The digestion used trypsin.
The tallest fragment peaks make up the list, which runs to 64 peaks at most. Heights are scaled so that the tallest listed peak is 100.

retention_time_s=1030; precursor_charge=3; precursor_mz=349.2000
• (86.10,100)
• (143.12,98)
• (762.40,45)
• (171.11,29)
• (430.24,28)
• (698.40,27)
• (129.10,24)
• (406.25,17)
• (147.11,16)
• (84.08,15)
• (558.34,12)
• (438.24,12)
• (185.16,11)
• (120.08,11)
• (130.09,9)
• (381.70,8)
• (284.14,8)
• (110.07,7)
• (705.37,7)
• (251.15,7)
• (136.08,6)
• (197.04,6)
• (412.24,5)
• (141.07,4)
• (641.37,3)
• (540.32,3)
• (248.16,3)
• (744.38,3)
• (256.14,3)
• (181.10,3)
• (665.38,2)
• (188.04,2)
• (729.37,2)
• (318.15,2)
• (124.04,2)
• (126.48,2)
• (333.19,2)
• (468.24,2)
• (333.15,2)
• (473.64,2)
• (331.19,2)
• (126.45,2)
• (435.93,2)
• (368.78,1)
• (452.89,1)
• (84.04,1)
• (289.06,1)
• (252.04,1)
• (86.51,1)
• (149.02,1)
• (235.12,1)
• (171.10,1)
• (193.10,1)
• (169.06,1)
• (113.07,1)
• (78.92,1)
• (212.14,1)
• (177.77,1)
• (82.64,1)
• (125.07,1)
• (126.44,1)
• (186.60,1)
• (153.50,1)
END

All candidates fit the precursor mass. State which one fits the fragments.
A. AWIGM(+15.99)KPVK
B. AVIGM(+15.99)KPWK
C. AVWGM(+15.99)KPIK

Answer: B (AVIGM(+15.99)KPWK). Matched b and y ions by option: 1 for A, 9 for B and 3 for C.

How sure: 99%
Assigned peaks: 86.10 is L/I immonium, 143.12 is a2, 762.40 is y6, 171.11 is b2, 430.24 is y3, 698.40 is y6-CH4SO, 129.10 is y1-H2O, 406.25 is y7-CH4SO++, 147.11 is y1, 84.08 is K-NH3 immonium, 558.34 is y4, 438.24 is y7++, 130.09 is y1-NH3, 381.70 is y6++, 284.14 is internal PW, 705.37 is y5, 412.24 is y3-H2O, 641.37 is y5-CH4SO, 256.14 is internal PW-CO, 318.15 is internal IGM(+15.99), 333.19 is y2